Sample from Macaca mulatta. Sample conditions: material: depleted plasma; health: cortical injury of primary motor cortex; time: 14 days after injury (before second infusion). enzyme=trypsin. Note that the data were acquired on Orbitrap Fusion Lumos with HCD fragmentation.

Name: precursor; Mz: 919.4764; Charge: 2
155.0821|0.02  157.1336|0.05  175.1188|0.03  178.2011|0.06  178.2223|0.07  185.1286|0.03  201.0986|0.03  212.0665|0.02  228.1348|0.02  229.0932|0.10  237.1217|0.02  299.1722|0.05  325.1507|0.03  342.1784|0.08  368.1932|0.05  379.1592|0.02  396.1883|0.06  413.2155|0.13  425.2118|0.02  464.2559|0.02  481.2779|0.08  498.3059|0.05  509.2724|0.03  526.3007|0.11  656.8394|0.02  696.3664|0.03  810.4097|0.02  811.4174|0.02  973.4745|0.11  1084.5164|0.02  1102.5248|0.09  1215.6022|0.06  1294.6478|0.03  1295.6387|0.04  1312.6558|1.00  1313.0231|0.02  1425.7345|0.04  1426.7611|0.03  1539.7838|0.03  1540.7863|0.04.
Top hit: ALNNLPLEYNSALYSR
Assignment confidence: 0.99
Also possible: -
PTMs: none
Cleavages seen: 11 of 15
Peak labels:
157.1336,a2
175.1188,y1
185.1286,b2
201.0986,NN-28 internal
228.1348,LN internal
229.0932,NN internal
299.1722,b3
342.1784,LNN internal
396.1883,b4-17
413.2155,b4
425.2118,y3
498.3059,a5
509.2724,b5-17
526.3007,b5
656.8394,y11^2+
696.3664,y6
810.4097,y7
973.4745,y8
1084.5164,y9-18
1102.5248,y9
1215.6022,y10
1294.6478,y11-18
1295.6387,y11-17
1312.6558,y11
1425.7345,y12
1539.7838,y13
1540.7863,y13 iso1